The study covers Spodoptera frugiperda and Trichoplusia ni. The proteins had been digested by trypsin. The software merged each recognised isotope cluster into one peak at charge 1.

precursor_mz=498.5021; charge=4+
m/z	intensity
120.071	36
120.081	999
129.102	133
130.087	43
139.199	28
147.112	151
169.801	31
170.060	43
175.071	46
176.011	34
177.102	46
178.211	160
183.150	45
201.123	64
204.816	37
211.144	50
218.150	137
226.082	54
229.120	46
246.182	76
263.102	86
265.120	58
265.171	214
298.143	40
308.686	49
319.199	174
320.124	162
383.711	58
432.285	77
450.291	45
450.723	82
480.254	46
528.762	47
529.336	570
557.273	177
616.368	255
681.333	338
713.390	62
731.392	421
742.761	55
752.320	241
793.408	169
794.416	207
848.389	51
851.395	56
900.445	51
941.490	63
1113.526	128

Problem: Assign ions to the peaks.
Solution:
- y1, 147.112
- y2, 218.150
- y3, 319.199
- y4, 432.285
- y5, 529.336
- y5^2+, 265.171
- y6, 616.368
- y6^2+, 308.686
- y7, 731.392
- b6, 681.333
- b7, 794.416
- b8, 941.490
- b9^2+, 528.762
- b10, 1113.526
- b10^2+, 557.273
- y1-H2O, 129.102
- y1-NH3, 130.087
- y2-NH3, 201.123
- y7-H2O, 713.390
- int(PL-CO), 183.150
- int(PL), 211.144
- int(DI), 229.120
- int(FD), 263.102
- int(FDG), 320.124
- immonium F, 120.081

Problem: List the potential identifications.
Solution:
- KHNSVDIFDGFDSPLTAK - high, 99%